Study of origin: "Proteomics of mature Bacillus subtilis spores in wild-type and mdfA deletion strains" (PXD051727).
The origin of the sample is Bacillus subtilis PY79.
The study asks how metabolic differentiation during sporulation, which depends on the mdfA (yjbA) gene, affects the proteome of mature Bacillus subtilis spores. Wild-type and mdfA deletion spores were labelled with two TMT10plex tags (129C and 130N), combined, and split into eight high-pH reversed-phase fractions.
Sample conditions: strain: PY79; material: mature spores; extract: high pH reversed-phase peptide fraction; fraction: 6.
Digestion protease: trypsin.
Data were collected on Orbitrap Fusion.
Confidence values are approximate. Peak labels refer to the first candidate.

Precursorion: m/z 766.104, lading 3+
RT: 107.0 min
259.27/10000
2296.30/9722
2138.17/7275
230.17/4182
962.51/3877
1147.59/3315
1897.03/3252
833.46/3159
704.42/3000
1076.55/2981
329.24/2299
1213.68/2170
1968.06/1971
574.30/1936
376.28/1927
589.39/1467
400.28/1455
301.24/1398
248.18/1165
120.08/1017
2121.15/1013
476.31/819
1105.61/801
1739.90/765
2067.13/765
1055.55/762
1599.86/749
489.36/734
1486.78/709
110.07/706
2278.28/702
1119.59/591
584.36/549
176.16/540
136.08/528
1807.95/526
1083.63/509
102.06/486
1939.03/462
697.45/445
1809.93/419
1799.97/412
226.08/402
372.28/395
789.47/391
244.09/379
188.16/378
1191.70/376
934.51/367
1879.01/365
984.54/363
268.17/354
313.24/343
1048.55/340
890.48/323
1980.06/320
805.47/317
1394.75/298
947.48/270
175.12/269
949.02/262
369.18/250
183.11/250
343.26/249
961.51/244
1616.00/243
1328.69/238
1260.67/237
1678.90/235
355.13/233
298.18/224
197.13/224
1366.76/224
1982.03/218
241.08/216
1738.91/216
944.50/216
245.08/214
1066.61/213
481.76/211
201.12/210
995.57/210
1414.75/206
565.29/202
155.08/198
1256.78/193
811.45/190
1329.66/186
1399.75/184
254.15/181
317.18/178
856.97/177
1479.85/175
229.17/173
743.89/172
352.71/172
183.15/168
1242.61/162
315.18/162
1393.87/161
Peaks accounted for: -
Candidate peptides: unassigned